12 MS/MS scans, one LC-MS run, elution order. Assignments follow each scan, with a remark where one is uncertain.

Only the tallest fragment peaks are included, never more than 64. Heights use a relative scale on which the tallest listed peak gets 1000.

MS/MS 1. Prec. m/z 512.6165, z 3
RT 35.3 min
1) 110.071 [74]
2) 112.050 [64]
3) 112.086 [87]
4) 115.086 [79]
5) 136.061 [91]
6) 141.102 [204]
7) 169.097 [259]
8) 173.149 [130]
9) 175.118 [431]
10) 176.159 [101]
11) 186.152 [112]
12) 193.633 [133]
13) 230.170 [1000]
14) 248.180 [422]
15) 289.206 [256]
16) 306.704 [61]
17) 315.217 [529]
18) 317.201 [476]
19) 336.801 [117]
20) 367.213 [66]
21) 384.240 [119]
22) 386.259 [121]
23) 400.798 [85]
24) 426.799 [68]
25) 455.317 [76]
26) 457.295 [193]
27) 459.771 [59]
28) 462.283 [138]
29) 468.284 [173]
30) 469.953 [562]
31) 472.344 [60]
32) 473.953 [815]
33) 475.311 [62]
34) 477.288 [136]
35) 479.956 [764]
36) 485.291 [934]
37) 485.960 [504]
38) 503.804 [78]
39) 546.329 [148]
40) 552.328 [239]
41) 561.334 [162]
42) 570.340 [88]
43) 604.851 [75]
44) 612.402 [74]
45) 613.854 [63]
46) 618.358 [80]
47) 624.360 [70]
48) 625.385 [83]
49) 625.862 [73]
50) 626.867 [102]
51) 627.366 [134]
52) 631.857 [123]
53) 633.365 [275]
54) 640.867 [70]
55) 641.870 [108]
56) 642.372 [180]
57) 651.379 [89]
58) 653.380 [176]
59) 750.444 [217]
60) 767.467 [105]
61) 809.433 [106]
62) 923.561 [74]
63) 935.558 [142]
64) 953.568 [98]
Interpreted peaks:
ion	m/z
cleaved tag	230.170
b_3	485.291
precursor-H3PO4^3	479.956
y_3^2	315.217
b_1	317.201
y_1	175.118
a_1	289.206
a_3	457.295
b_5	653.380
y_9-H3PO4^2	561.334
y_7-H3PO4^2	477.288
a_2	386.259
b_7-H3PO4	809.433
y_7-H3PO4	953.568
imm(R-NH3)	112.086
a_5	625.385
y_3-NH3	612.402
y_3-NH3^2	306.704
Best candidate: [+229.1629]-SPAPASS[+79.9663]PK[+229.1629]R
Match probability: 80%
Other possibilities: [+229.1629]-SPAPAS[+79.9663]SPK[+229.1629]R - 20%
From protein: Splicing factor, arginine/serine-rich 19 (SCAF1, Q9H7N4)

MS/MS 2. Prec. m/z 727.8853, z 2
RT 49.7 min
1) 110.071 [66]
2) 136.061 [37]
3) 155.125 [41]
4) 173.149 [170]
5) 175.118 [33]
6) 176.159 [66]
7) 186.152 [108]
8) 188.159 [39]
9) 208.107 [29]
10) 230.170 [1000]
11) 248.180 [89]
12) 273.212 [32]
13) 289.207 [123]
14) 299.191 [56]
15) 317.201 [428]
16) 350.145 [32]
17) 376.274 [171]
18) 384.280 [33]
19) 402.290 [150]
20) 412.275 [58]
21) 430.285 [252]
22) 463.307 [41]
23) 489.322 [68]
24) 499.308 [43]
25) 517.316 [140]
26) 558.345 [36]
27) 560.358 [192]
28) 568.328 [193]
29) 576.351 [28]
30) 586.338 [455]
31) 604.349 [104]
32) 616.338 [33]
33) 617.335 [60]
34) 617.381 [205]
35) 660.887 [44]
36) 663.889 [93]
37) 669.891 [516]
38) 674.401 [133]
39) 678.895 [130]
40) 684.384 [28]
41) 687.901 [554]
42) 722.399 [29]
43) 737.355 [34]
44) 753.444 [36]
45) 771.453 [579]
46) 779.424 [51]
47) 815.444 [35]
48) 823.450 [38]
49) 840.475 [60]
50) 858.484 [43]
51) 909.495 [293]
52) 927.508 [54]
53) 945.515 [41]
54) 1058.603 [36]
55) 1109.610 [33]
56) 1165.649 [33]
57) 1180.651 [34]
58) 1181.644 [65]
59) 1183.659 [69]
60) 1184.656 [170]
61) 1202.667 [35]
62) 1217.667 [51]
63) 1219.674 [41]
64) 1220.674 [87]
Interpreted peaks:
ion	m/z
cleaved tag	230.170
y_6	771.453
b_4-H3PO4	586.338
b_1	317.201
b_2	430.285
y_4	617.381
y_3	560.358
y_1	376.274
a_2	402.290
b_3	517.316
y_5	674.401
precursor-H3PO4^2	678.895
a_1	289.207
a_3	489.322
y_7-H3PO4	840.475
b_2-H2O	412.275
y_8-H3PO4	927.508
b_3-H2O	499.308
y_2	463.307
y_6-H2O	753.444
Best candidate: [+229.1629]-SLSS[+79.9663]PGGPSK[+229.1629]
Match probability: 95%
Formula: C54[13C]8H106N13[15N]2O22P
From protein: Tether containing UBX domain for GLUT4 (ASPSCR1, Q9BZE9)
Order not fixed by the main ion series: none

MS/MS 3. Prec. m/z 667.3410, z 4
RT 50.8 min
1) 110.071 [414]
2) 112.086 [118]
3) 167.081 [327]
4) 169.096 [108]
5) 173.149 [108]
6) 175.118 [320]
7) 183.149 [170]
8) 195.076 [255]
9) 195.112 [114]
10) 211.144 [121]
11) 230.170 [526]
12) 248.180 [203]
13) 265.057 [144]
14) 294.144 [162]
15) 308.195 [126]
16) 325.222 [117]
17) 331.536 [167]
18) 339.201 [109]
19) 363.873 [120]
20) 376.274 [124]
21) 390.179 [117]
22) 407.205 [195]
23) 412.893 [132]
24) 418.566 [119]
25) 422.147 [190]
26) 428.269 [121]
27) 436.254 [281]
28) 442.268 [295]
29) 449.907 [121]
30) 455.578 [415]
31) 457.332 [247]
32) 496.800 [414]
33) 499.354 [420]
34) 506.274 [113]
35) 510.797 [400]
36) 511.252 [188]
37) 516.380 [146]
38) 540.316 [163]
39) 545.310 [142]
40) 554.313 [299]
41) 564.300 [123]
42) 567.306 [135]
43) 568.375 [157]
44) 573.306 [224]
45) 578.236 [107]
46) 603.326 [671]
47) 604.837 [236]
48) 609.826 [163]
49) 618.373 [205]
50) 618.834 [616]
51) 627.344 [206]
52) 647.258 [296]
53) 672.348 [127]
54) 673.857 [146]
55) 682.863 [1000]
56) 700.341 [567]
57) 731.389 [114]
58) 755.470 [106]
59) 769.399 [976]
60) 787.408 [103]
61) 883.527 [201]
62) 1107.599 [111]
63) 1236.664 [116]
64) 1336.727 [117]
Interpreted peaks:
ion	m/z
b_9^2	682.863
y_7-H3PO4	769.399
y_5	603.326
b_8^2	618.834
cleaved tag	230.170
b_2	499.354
b_9^3	455.578
imm(H)	110.071
b_6^2	510.797
y_1	175.118
b_7^2	554.313
b_5^2	442.268
internal QPPL	436.254
b_5	883.527
y_3	407.205
internal PL-CO	183.149
b_8-H2O^2	609.826
b_9-H2O^2	673.857
internal PS[+79.9663]	265.057
b_7-H2O^2	545.310
b_8^3	412.893
y_6-H3PO4	672.348
internal PPL	308.195
internal PL	211.144
imm(R-NH3)	112.086
y_3-NH3	390.179
b_8	1236.664
internal PP	195.112
b_10^2	731.389
y_4	506.274
y_10-H3PO4	1107.599
internal PLQ	339.201
b_4	755.470
Best candidate: [+229.1629]-RLQQQHSEQPPLQPS[+79.9663]PVMTR
Match probability: 99%
Formula: C108[13C]4H186N34[15N]O36PS
From protein: Torsin-1A-interacting protein 1 (TOR1AIP1, Q5JTV8)
Order not fixed by the main ion series: R1-L2, P11-S15, M18-T19

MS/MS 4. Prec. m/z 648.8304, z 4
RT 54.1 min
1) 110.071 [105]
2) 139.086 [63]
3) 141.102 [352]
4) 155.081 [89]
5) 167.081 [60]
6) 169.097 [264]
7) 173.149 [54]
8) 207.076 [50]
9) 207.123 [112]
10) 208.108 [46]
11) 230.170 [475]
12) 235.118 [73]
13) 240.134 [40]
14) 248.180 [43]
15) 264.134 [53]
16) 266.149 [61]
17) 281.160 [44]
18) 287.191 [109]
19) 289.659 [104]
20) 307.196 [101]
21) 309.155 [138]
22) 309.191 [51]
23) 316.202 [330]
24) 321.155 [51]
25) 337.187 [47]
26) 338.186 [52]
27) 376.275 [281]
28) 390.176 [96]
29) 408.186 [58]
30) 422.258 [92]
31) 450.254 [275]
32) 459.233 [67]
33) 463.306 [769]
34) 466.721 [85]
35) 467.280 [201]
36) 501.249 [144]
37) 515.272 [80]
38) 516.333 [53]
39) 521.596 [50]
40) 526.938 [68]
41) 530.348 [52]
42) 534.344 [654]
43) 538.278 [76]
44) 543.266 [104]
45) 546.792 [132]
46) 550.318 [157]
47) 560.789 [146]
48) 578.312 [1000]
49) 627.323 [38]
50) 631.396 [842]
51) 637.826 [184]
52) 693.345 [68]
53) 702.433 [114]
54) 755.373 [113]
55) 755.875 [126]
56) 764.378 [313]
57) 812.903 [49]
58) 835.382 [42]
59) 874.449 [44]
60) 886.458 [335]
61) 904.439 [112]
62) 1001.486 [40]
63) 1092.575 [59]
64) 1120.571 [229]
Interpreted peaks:
ion	m/z
b_3	578.312
y_4	631.396
y_2	463.306
y_3	534.344
cleaved tag	230.170
internal PA-CO	141.102
b_6	886.458
y_4^2	316.202
b_13-H3PO4^2	764.378
y_1	376.275
b_2	450.254
internal PA	169.097
b_8	1120.571
b_10^2	637.826
a_3	550.318
b_8^2	560.789
internal PPN	309.155
y_5	702.433
internal PH-CO	207.123
b_1	287.191
imm(H)	110.071
internal PPNPH	543.266
y_4-H2O^2	307.196
a_2	422.258
internal PG	155.081
internal PH	235.118
internal PPA	266.149
a_8	1092.575
y_3-H2O	516.333
b_14-H3PO4^2	812.903
internal PPAA	337.187
internal PAA	240.134
Best candidate: [+229.1629]-GYQPPNPHPGPSS[+79.9663]PPAAPASK[+229.1629]
Match probability: 75%
Other possibilities: [+229.1629]-GYQPPNPHPGPS[+79.9663]SPPAAPASK[+229.1629] - 20%
From protein: Ribonuclease P protein subunit p25 (RPP25, Q9BUL9)

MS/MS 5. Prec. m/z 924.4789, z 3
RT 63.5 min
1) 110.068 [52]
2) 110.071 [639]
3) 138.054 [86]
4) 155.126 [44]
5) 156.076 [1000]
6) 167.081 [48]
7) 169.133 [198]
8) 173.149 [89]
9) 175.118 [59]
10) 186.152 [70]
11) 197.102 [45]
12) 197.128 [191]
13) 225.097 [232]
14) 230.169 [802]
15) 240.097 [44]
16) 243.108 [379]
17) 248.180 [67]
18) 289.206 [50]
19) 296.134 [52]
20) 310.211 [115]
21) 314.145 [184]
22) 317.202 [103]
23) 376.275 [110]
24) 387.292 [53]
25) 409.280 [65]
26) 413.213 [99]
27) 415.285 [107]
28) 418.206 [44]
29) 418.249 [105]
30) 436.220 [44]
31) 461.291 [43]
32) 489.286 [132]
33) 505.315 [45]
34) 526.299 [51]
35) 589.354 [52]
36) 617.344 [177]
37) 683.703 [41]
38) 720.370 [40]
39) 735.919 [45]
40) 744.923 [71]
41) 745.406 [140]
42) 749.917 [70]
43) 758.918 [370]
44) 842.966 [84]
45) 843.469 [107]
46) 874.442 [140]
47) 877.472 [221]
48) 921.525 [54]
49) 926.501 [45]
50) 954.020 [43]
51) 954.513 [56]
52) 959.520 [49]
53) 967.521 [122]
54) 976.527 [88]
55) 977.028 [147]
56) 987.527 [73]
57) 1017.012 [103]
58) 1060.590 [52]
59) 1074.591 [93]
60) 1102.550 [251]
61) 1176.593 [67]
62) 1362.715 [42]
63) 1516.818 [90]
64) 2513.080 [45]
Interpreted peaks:
ion	m/z
y_1	156.076
cleaved tag	230.169
imm(H)	110.071
y_2	243.108
b_10^2	758.918
b_8	1102.550
y_2-H2O	225.097
b_13-H3PO4^2	877.472
internal PV-CO	169.133
internal PV	197.128
y_3	314.145
b_4	617.344
b_15-H3PO4^2+i	977.028
b_6	874.442
b_5	745.406
b_3	489.286
internal PVI	310.211
internal GK[+229.1629]	415.285
b_12^2+i	843.469
b_2	418.249
b_1	317.202
y_4	413.213
b_17-H3PO4^2	1074.591
b_15-H3PO4^2	976.527
b_12^2	842.966
b_7	987.527
b_10-H2O^2	749.917
internal PVIV	409.280
internal GK[+229.1629]-CO	387.292
y_3-H2O	296.134
y_5	526.299
a_1	289.206
a_3	461.291
Best candidate: [+229.1629]-STAQQELDGK[+229.1629]PAS[+79.9663]PTPVIVASH
Match probability: 80%
Other possibilities: [+229.1629]-STAQQELDGK[+229.1629]PASPT[+79.9663]PVIVASH - 15%
From protein: Coatomer subunit beta' (COPB2, P35606)

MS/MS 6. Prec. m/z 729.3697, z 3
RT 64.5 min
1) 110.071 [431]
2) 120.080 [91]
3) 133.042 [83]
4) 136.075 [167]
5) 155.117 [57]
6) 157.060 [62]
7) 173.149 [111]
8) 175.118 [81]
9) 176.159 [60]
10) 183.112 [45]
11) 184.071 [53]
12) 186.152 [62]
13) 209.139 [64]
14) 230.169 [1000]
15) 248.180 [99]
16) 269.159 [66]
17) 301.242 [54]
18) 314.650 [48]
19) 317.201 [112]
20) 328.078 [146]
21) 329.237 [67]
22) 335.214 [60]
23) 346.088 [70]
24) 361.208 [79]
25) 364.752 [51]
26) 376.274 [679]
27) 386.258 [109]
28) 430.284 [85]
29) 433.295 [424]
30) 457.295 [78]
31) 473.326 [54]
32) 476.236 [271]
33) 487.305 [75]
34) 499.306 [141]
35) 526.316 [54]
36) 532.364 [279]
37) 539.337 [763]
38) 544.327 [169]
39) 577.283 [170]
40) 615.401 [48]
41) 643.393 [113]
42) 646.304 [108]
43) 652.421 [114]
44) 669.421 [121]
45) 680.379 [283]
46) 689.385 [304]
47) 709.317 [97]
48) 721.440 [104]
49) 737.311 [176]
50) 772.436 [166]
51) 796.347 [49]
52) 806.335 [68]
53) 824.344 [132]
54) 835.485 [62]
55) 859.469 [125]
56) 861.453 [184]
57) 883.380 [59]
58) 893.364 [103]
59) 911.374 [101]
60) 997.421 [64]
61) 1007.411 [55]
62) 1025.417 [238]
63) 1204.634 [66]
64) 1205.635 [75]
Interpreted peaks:
ion	m/z
cleaved tag	230.169
y_1	376.274
imm(H)	110.071
y_2	433.295
y_3	532.364
b_4	544.327
b_6	772.436
b_7	859.469
y_4	669.421
b_5	643.393
b_2	386.258
imm(F)	120.080
b_3	457.295
y_4^2	335.214
b_4-H2O	526.316
a_5	615.401
Best candidate: [+229.1629]-GVASVESSS[+79.9663]GEAFHVGK[+229.1629]
Match probability: 50%
Other possibilities: [+229.1629]-GVASVESS[+79.9663]SGEAFHVGK[+229.1629] - 45%
From protein: Alpha-2-HS-glycoprotein (AHSG, P12763)

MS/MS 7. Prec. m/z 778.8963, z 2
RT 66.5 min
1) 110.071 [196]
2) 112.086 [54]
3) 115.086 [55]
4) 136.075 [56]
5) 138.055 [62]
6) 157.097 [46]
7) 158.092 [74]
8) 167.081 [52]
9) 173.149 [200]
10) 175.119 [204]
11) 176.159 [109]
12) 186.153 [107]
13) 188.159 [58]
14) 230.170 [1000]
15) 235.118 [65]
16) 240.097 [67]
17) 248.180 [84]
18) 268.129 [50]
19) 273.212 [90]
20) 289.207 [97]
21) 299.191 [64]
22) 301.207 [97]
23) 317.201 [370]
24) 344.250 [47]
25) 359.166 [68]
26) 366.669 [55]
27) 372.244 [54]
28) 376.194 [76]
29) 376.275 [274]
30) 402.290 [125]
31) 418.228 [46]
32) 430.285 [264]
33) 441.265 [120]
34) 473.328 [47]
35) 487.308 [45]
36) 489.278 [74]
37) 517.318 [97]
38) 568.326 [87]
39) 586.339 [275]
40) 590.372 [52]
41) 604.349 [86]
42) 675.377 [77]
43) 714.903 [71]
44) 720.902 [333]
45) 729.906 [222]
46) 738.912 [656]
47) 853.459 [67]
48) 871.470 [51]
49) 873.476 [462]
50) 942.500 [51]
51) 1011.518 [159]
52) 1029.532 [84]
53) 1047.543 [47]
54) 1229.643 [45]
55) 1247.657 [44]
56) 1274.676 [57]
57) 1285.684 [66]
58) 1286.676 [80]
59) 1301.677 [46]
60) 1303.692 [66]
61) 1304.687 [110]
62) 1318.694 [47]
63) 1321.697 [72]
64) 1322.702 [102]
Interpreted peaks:
ion	m/z
cleaved tag	230.170
y_9	873.476
b_1	317.201
b_4-H3PO4	586.339
b_2	430.285
precursor-H3PO4^2	729.906
y_1	175.119
a_2	402.290
b_3	517.318
a_1	289.207
y_11-H3PO4	1029.532
y_7	675.377
y_4	376.194
y_1-NH3	158.092
y_5	489.278
y_4-NH3	359.166
imm(R-NH3)	112.086
y_10-H3PO4	942.500
b_7-H3PO4	871.470
Best candidate: [+229.1629]-SLSS[+79.9663]PTSVLGGSR
Match probability: 95%
Formula: C59[13C]4H111N17[15N]O25P
From protein: Pericentrin (PCNT, O95613)
Order not fixed by the main ion series: P5-T6, S7-V8, G10-S12

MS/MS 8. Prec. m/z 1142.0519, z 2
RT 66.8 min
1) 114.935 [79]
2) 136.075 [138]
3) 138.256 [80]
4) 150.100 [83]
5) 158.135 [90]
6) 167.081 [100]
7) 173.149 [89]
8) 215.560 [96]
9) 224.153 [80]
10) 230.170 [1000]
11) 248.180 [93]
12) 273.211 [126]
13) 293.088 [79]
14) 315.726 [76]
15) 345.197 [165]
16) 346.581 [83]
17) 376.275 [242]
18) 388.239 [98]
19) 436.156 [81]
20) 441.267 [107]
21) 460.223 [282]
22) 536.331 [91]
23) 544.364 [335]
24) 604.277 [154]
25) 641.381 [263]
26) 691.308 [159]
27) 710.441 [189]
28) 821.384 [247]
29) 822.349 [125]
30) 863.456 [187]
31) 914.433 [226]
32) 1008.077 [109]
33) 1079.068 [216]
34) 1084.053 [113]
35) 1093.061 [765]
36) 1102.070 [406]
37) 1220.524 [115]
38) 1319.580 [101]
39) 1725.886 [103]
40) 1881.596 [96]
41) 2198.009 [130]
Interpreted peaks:
ion	m/z
cleaved tag	230.170
y_3	544.364
b_2	460.223
y_1	376.275
y_5-H3PO4	710.441
b_1	345.197
b_5	691.308
b_4	604.277
imm(Y)	136.075
b_6	822.349
Best candidate: [+229.1629]-DDGSSMSFYVRPS[+79.9663]PAK[+229.1629] at M+1
Match probability: 80%
Other possibilities: [+229.1629]-DDGSSMS[+79.9663]FYVRPSPAK[+229.1629] at M+1 - 5%
From protein: Telomeric repeat-binding factor 2-interacting protein 1 (TERF2IP, Q9NYB0)

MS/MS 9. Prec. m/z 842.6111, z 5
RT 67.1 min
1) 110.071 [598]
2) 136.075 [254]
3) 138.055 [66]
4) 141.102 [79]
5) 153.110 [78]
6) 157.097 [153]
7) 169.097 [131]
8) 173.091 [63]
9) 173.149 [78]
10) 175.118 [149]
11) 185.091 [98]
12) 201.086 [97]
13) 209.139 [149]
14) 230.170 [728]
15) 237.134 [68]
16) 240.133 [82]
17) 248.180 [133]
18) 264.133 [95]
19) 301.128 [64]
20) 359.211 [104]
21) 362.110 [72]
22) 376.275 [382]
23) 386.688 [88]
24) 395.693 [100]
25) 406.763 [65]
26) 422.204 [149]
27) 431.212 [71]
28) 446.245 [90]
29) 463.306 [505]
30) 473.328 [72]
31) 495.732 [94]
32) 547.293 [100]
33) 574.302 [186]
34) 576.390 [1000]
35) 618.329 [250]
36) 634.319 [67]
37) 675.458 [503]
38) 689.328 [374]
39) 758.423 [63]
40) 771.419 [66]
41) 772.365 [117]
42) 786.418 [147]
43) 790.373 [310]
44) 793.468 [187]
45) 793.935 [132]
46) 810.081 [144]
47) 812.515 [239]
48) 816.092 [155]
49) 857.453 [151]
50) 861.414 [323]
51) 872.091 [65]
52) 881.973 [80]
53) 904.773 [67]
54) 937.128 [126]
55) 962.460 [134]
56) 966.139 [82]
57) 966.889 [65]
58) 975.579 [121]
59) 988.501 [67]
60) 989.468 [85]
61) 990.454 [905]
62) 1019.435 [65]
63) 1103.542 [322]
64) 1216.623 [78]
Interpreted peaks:
ion	m/z
y_3	576.390
b_7	990.454
cleaved tag	230.170
imm(H)	110.071
y_2	463.306
y_4	675.458
y_1	376.275
b_4	689.328
b_6	861.414
b_8	1103.542
b_5	790.373
imm(Y)	136.075
y_5	812.515
b_3	574.302
internal PS-CO	157.097
internal HV-CO	209.139
a_7	962.460
y_6	975.579
b_5-H2O	772.365
b_1	359.211
internal PS	185.091
internal AE	201.086
b_2	446.245
b_9	1216.623
internal S[+79.9663]PP	362.110
internal HV	237.134
y_5^2	406.763
internal YH	301.128
internal TA	173.091
Best candidate: [+229.1629]-ESQN[+0.9840]TAEIIS[+79.9663]PPSPDRPPHSQTSGSC[+57.0215]YYHVISK[+229.1629]
Match probability: 90%
Formula: C173[13C]8H281N46[15N]2O63PS
From protein: Histone-lysine N-methyltransferase 2A (KMT2A, Q03164)
Order not fixed by the main ion series: S10-Y27

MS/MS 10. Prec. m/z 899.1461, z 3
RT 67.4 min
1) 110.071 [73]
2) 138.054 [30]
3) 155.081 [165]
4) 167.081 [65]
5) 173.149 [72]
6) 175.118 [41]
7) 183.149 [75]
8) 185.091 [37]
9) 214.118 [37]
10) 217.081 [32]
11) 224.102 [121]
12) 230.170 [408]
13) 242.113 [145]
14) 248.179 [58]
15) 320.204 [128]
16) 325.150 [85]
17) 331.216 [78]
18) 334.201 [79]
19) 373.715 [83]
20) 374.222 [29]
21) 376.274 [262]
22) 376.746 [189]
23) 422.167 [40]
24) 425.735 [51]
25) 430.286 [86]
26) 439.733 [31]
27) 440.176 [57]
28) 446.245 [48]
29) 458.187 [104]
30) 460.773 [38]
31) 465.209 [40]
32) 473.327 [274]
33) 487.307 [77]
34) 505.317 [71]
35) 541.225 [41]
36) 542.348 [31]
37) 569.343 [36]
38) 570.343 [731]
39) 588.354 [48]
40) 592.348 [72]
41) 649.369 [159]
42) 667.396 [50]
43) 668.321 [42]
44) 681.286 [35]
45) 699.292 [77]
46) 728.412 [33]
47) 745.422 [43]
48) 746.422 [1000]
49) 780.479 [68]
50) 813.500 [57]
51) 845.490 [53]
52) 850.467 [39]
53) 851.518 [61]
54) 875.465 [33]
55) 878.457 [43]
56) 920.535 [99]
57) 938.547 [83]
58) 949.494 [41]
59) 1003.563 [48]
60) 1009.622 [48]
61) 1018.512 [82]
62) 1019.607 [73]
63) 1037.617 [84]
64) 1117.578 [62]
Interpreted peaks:
ion	m/z
y_5	746.422
b_4-H3PO4	570.343
cleaved tag	230.170
y_1	376.274
internal PG	155.081
y_4	649.369
internal PGS	242.113
internal PGS-H2O	224.102
b_2	430.286
b_9-H3PO4	1037.617
y_5^2	373.715
b_8-H3PO4	938.547
b_8-H2O	1018.512
b_1	331.216
b_3	487.307
y_3	592.348
y_2	505.317
b_6-H3PO4	780.479
b_9-H2O	1117.578
b_7-H3PO4	851.518
y_6	845.490
b_5-H3PO4	667.396
y_8	1003.563
b_6	878.457
b_4	668.321
b_7	949.494
a_6	850.467
y_5-H2O	728.412
internal SE	217.081
Best candidate: [+229.1629]-TVGT[+79.9663]PIASVPGSTNTGTVPGSEK[+229.1629]
Match probability: 90%
Formula: C107[13C]8H194N27[15N]2O42P
From protein: 26S proteasome non-ATPase regulatory subunit 1 (PSMD1, Q99460)
Order not fixed by the main ion series: P5-I6, S8-T15, G16-T17

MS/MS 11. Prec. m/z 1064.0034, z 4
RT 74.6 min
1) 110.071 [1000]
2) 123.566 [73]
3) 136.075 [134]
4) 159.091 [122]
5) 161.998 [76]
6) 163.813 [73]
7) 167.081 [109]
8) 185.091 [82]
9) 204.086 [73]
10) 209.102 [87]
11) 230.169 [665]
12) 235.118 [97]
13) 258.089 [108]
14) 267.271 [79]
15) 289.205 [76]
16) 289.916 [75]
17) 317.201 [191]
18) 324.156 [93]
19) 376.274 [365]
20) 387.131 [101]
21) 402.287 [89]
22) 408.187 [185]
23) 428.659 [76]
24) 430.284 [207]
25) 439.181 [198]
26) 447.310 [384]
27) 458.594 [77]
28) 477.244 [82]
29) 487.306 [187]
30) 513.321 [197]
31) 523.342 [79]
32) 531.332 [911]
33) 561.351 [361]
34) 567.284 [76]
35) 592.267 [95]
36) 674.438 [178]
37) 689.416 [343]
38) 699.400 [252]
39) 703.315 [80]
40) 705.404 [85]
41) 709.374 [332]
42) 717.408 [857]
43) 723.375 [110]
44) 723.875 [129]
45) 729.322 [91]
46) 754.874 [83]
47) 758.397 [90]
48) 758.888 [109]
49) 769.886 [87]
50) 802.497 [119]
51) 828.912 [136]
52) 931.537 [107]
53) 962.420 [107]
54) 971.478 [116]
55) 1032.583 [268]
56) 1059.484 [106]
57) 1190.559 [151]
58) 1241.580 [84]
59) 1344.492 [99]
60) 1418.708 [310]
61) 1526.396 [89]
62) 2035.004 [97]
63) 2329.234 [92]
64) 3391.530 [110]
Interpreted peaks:
ion	m/z
imm(H)	110.071
b_3	531.332
b_4	717.408
cleaved tag	230.169
y_2	447.310
y_1	376.274
y_3	561.351
a_4	689.416
y_10	1418.708
y_7	1032.583
b_4-H2O	699.400
b_2	430.284
internal PPEN[+0.9840]	439.181
b_3-H2O	513.321
b_1	317.201
y_4	674.438
y_19^2	1190.559
b_12-H3PO4^2+i	723.875
imm(W)	159.091
y_5	802.497
y_15^2	971.478
b_12-H3PO4^2	723.375
b_13-H3PO4^2	758.888
internal SP-H2O	167.081
internal PC[+57.0215]	258.089
y_6	931.537
internal PC[+57.0215]E	387.131
internal HP	235.118
internal PPE	324.156
a_2	402.287
internal HA	209.102
b_22^2	1241.580
internal SP	185.091
a_1	289.205
Best candidate: [+229.1629]-SLTWPPS[+79.9663]GSPSHAGTTPPEN[+0.9840]GLSEHPC[+57.0215]ETEQINAK[+229.1629]
Match probability: 85%
Other possibilities: something unlisted - 15%
Formula: C174[13C]8H281N46[15N]2O65PS
From protein: Nuclear autoantigen Sp-100 (SP100, P23497)
Order not fixed by the main ion series: P5-T16, P17-N20, G21-L22, S23-H25, P26-E28

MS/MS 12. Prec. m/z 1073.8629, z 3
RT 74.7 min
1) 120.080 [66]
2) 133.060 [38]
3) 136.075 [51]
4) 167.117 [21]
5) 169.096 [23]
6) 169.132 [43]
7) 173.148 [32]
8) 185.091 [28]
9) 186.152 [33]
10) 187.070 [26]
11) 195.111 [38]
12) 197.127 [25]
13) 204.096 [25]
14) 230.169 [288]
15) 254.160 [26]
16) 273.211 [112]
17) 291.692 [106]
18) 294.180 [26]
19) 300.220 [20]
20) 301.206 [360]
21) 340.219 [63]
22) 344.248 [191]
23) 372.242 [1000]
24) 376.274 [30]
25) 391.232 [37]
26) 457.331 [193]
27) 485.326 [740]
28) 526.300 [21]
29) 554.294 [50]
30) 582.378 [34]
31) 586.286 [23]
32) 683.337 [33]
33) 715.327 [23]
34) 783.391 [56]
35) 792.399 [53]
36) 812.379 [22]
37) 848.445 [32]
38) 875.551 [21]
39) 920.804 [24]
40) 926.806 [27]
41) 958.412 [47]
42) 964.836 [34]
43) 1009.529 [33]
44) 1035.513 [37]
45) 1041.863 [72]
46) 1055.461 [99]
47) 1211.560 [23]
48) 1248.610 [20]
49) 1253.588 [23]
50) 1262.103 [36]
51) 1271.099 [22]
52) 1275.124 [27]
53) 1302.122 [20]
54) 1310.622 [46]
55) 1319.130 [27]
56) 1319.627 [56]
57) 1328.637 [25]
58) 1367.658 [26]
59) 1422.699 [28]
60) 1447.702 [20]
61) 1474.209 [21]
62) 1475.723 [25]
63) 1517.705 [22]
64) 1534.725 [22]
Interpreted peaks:
ion	m/z
b_2	372.242
b_3	485.326
b_1	301.206
cleaved tag	230.169
a_3	457.331
a_2	344.248
a_1	273.211
imm(F)	120.080
y_24-H3PO4^2+i	1319.627
imm(Y)	136.075
internal PPPVY	554.294
internal PV-CO	169.132
internal PP	195.111
y_1	133.060
internal PPPV	391.232
b_4	582.378
internal PPPVYE	683.337
b_16-H3PO4^2	1009.529
b_13^2	848.445
internal PS	185.091
y_24-H3PO4^2	1319.130
y_2-NH3	187.070
internal PPV	294.180
internal RP	254.160
y_2	204.096
internal PV	197.127
internal PPVYE	586.286
internal PPVYEE	715.327
b_7	875.551
internal PP-CO	167.117
Best candidate: [+229.1629]-AAIPPPVYEEQDRPRS[+79.9663]PTGPSNSFLAN
Match probability: 70%
Other possibilities: [+229.1629]-AAIPPPVYEEQDRPRSPTGPSNS[+79.9663]FLAN - 10%; [+229.1629]-AAIPPPVYEEQDRPRSPTGPS[+79.9663]NSFLAN - 10%; something unlisted - 10%
From protein: Splicing factor 45 (RBM17, Q96I25)

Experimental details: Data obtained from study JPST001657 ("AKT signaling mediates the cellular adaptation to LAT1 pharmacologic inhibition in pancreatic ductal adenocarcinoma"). Biological source: Homo sapiens. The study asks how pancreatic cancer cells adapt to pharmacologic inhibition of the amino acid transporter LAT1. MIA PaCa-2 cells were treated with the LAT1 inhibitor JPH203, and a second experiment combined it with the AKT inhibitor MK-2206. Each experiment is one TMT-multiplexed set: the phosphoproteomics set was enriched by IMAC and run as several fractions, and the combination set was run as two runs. The digest was prepared with trypsin. Instrument for these spectra: Q Exactive.